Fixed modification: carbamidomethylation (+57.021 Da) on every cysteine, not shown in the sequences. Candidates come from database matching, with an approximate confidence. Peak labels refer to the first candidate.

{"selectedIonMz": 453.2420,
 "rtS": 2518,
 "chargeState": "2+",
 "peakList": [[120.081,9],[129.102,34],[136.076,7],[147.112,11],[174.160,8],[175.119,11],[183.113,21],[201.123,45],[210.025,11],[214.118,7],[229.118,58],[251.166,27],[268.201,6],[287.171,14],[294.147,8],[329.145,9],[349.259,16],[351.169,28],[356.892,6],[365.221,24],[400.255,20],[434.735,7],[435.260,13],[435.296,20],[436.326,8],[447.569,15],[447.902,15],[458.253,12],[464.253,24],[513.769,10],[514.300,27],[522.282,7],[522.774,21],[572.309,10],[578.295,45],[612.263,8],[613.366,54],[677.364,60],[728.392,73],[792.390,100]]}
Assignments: 147.112 is y1, 294.147 is y2, 351.169 is y3, 464.253 is y4, 578.295 is y5, 677.364 is y6, 792.390 is y7, 229.118 is b2, 129.102 is y1-H2O, 287.171 is y3-CH4SO, 400.255 is y4-CH4SO, 514.300 is y5-CH4SO, 613.366 is y6-CH4SO, 728.392 is y7-CH4SO, 201.123 is a2, 214.118 is int VN, 329.145 is int DVN
Best match: IDVNLGM[Oxidation]K
Confidence: very high
Other candidates: none found
Cleavages seen: 7 of 7

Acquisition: Conditions of this sample: organism: Lactiplantibacillus plantarum; strain: PCM 2675; material: extracellular vesicles; medium: MRS agar. Proteins were proteolysed with trypsin. Instrument: Q Exactive HF.